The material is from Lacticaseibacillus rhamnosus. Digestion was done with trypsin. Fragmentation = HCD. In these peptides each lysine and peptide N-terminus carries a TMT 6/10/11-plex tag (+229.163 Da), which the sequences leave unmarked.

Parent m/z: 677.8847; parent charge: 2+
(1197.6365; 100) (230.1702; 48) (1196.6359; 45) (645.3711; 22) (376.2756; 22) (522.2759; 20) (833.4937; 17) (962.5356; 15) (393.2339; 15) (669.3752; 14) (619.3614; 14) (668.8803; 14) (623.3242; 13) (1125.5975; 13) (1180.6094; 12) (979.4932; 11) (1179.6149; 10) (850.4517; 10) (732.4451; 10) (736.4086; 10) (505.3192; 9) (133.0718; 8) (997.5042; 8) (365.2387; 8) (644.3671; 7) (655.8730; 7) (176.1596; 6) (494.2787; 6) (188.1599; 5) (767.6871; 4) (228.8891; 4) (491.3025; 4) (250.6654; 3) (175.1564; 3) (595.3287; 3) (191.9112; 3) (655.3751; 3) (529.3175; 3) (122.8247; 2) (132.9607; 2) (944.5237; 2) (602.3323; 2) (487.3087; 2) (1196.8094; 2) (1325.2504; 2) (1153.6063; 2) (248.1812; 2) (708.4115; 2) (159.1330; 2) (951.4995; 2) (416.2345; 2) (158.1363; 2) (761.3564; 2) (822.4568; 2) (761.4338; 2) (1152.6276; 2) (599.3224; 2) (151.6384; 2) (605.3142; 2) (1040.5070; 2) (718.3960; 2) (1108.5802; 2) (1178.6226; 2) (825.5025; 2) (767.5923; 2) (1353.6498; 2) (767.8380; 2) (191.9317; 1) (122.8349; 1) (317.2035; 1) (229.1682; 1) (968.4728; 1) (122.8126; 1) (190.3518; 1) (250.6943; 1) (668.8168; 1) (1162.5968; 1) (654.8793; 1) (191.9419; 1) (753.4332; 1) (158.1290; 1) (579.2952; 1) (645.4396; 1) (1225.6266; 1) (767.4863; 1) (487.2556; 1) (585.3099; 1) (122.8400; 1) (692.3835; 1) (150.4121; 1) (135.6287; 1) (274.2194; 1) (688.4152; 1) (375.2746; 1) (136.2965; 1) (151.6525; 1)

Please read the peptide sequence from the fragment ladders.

Converting the precursor at m/z 677.8847 (2+) to neutral mass gives 1353.755 Da.

y ladder, starting at 19.018 for water plus a proton, read from the C-terminus:
y1 376.2756: +357.2578 = K(+229.16)
y2 505.3192: +129.0436 = E
y3 619.3614: +114.0422 = N
y4 732.4451: +113.0837 = L/I
y5 833.4937: +101.0486 = T
y6 962.5356: +129.0419 = E
Interval from the last y ion to the full peptide (MH+): 392.23 = Y with the terminal +229.16

b-ion series, N-terminus onward, starting at 1.007 (a proton):
b1 393.2339: +392.2266 = Y with the terminal +229.16
b2 522.2759: +129.0420 = E
b3 623.3242: +101.0483 = T
b4 736.4086: +113.0844 = L/I
b5 850.4517: +114.0431 = N
b6 979.4932: +129.0415 = E
Subtract the last b ion from the whole peptide (MH+, less water): 357.26 = K(+229.16)

Matched peptide: YETLNEK. Calculated mass: 1353.755 Da. Note that the steps do not separate L from I.

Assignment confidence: 0.99
Fragment annotation: {"cleaved tag": 230.1702, "a1": 365.2387, "y1": 376.2756, "b1": 393.2339, "y2-H2O": 487.3087, "a2": 494.2787, "y2": 505.3192, "b2": 522.2759, "a3": 595.3287, "y3-NH3": 602.3323, "b3-H2O": 605.3142, "y3": 619.3614, "b3": 623.3242, "precursor-H2O++": 668.8803, "precursor-NH3++": 669.3752, "a4": 708.4115, "b4-H2O": 718.3960, "y4": 732.4451, "b4": 736.4086, "a5": 822.4568, "y5": 833.4937, "b5": 850.4517, "y6-H2O": 944.5237, "a6": 951.4995, "y6": 962.5356, "b6": 979.4932}